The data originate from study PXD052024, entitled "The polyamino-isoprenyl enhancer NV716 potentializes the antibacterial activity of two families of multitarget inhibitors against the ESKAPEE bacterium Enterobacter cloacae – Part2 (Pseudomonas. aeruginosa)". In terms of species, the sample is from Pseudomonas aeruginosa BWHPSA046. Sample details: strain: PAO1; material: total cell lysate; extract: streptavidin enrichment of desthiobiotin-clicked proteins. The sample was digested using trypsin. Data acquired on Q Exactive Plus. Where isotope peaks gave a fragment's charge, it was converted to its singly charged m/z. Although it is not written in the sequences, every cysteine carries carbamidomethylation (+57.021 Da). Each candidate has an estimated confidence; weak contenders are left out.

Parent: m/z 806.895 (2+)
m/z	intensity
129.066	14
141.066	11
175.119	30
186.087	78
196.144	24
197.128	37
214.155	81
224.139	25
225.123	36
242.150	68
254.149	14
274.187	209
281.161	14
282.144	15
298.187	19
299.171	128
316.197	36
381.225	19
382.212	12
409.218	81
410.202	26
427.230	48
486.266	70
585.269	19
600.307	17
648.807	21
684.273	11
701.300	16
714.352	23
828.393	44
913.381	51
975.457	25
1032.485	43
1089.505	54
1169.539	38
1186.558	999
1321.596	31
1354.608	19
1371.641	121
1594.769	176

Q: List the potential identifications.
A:
1. QLGQPGGFNNNPDVR: very strong, 99%

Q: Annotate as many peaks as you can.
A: 1186.558 = y11, 274.187 = y2, 299.171 = b3, 1371.641 = y13, 214.155 = a2, 409.218 = b4-H2O, 186.087 = internal GQ, 486.266 = y4, 242.150 = b2, 1089.505 = y10, 427.230 = b4, 828.393 = y7, 1032.485 = y9, 1169.539 = y11-NH3, 225.123 = b2-NH3, 1321.596 = b13-H2O, 175.119 = y1, 410.202 = b4-NH3, 224.139 = b2-H2O, 975.457 = y8, 714.352 = y6, 648.807 = y12-H2O^2+, 585.269 = y11-NH3^2+, 1354.608 = y13-NH3, 600.307 = y5, 282.144 = b3-NH3, 281.161 = b3-H2O

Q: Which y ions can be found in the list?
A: y1, y2, y4, y5, y6, y7, y8, y9, y10, y11 and y13.